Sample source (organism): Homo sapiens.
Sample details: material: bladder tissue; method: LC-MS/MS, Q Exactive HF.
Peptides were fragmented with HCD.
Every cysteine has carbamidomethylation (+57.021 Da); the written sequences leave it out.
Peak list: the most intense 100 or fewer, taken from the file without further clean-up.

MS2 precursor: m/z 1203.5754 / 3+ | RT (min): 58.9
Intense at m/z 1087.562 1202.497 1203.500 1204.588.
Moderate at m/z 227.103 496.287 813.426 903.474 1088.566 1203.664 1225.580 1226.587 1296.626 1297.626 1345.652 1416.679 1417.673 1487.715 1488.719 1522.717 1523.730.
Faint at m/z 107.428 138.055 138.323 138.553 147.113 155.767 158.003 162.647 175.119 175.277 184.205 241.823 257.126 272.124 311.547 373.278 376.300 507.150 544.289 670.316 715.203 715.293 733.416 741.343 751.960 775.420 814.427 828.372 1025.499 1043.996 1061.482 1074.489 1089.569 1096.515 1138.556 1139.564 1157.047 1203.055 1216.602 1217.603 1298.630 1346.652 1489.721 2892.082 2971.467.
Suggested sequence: ERPLPGYPDAEAPEPSSAGAQAAEEPSGAGSEELIK picked at isotope +1, probability 90%
Modifications: none
Elemental formula: C154H239N41O59
Backbone bonds with an ion: 15 of 35
Protein: Caveolae-associated protein 1 (CAVIN1, Q6NZI2)
Residues: 10-45
Organism: Homo sapiens
Residues whose order the peaks leave open: E1-L4, P5-Y7, P8-D9, A10-E11, P13-E14, P15-Q21, P26-S27, G28-A29, G30-E33
Explained peaks: 1087.562 y11, 1088.566 y11 isotope, 1296.626 b12, 1297.626 b12 isotope, 1523.730 b14 isotope, 813.426 b7, 1522.717 b14, 1488.719 y15 isotope, 1416.679 y14, 1417.673 y14 isotope, 496.287 b4, 1345.652 y13, 1487.715 y15, 1225.580 b11, 1226.587 b11 isotope, 227.103 int. PE, 903.474 y9, 814.427 b7 isotope, 775.420 y7, 1346.652 y13 isotope, 147.113 y1, 544.289 y11 2+, 1216.602 y12, 1025.499 b9, 1096.515 b22 2+, 1217.603 y12 isotope, 1298.630 b12 2nd isotope, 1089.569 y11 2nd isotope, 272.124 int. AEA, 1489.721 y15 2nd isotope, 257.126 int. GAQ, 373.278 y3